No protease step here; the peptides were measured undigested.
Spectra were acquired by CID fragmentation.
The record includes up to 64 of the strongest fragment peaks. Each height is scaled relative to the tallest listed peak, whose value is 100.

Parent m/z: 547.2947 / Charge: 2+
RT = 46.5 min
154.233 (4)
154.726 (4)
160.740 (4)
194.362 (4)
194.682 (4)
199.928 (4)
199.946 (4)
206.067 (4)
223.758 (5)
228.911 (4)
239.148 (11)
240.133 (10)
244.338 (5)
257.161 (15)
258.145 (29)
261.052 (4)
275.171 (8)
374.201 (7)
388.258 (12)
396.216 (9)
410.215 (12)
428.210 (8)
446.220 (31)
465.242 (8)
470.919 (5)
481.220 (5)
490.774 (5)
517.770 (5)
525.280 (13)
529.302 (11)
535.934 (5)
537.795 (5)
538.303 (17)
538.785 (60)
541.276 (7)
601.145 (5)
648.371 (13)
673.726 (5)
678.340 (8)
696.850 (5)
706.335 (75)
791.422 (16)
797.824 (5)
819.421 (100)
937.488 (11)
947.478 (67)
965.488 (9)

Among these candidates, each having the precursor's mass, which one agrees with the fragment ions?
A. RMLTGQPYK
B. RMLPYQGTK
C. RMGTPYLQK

Answer: C, RMGTPYLQK. Matched b and y ions by option: 2 for A, 2 for B and 9 for C.

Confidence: 99%
Matched peaks: 275.171 -> y(2) +QK, 388.258 -> y(3) +L, 648.371 -> y(5) +PY, 937.488 -> y(8) +MGT, 446.220 -> b(4), 706.335 -> b(6) +PY, 819.421 -> b(7) +L, 410.215 -> b(7)^2, 947.478 -> b(8) +Q, 257.161 -> y(2)-H2O, 258.145 -> y(2)-NH3, 428.210 -> b(4)-H2O, 465.242 -> b(8)-H2O^2, 678.340 -> a(6), 791.422 -> a(7), 538.785 -> precursor-NH3^2